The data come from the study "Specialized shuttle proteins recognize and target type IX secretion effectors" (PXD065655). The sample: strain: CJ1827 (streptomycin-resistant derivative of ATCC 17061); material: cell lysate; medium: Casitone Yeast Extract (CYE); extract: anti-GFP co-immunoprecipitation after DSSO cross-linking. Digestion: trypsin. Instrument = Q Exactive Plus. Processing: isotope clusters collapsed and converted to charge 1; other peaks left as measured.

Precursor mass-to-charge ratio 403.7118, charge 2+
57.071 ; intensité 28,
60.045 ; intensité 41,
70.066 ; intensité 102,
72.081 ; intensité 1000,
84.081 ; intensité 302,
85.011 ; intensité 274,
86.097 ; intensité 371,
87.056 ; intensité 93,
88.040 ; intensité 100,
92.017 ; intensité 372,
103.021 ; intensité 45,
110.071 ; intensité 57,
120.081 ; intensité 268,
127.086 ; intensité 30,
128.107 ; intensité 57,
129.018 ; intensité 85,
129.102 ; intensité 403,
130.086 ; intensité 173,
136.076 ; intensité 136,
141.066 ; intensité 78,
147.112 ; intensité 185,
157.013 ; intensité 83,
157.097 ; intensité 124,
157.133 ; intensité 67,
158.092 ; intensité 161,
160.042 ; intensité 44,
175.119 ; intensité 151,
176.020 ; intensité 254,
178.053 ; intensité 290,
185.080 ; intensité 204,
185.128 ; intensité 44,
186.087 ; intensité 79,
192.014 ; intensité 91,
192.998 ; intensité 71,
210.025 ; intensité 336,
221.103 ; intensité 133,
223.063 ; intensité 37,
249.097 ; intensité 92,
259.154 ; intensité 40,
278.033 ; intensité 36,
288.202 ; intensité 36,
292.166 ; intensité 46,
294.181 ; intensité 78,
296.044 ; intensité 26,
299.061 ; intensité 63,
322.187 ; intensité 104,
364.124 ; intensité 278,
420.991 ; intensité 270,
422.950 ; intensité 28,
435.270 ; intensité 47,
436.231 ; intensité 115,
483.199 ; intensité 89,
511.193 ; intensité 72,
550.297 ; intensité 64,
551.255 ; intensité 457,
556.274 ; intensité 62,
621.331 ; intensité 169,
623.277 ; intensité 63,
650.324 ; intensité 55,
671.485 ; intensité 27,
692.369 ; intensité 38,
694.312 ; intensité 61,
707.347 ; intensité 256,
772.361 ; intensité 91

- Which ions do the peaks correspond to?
  y1 +R 175.119 | y2 +I 288.202 | y3 +F 435.270 | y4 +D 550.297 | y5 +A 621.331 | y6 +A 692.369 | b2 +NA 186.087 | a1 87.056 | a2 158.092 | L/I immonium 86.097 | D immonium 88.040 | F immonium 120.081

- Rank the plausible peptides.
  NAADFIR
ID confidence: confident
Also possible: none found

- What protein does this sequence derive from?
  TonB-dependent receptor, plug (Fjoh_4269, A5FBZ7), residues 611 to 617.